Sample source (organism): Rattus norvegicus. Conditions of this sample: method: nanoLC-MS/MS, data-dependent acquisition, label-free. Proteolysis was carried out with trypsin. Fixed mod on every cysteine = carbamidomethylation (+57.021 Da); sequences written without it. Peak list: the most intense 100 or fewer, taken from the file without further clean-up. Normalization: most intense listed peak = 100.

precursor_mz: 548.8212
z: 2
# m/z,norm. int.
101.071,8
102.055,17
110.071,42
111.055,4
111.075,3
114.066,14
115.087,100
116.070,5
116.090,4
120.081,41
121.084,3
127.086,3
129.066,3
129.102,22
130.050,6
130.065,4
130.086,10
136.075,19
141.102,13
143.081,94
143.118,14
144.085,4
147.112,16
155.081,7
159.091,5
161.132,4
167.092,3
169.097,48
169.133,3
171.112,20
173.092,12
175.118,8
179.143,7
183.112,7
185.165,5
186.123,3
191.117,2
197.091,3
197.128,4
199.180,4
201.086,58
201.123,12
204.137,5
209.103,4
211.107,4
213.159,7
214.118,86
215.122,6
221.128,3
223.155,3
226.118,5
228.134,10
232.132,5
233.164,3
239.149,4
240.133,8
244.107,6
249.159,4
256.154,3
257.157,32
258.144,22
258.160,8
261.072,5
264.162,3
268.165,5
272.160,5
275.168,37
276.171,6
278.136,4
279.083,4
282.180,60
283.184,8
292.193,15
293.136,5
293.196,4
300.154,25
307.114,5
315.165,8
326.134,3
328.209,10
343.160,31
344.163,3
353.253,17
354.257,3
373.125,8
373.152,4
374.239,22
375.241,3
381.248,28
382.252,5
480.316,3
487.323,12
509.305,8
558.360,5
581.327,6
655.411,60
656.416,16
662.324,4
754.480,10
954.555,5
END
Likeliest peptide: (carb)-VAEVPALVQK, probability 0.85
Mods: carbamylation on the N-terminus
Elemental formula: C49H85N13O15
Calculated monoisotopic mass: 1095.6288 Da
Bond coverage: 9 of 9
Order not shown by the fragments: none
Peaks accounted for: immonium Q = 101.071, immonium E = 102.055, a1 = 115.087, a1 iso1 = 116.090, y1-18 = 129.102, y1-17 = 130.086, int. PA-28 = 141.102, b1 = 143.081, b1 iso1 = 144.085, y1 = 147.112, int. PA = 169.097, int. VP-28 = 169.133, int. AE-28 = 173.092, int. LV-28 = 185.165, a2 = 186.123, int. VP = 197.128, int. AE = 201.086, int. LV = 213.159, b2 = 214.118, b2 iso1 = 215.122, int. VQ = 228.134, y2-17 = 258.144, int. VPA = 268.165, y2 = 275.168, y2 iso1 = 276.171, int. PAL = 282.180, int. PAL iso1 = 283.184, int. AEV = 300.154, a3 = 315.165, y6^2 = 328.209, b3 = 343.160, b3 iso1 = 344.163, y3 = 374.239, y3 iso1 = 375.241, int. VPAL = 381.248, int. VPAL iso1 = 382.252, y4 = 487.323, int. PALVQ = 509.305, y5 = 558.360, y6 = 655.411, y6 iso1 = 656.416, y7 = 754.480, y9 = 954.555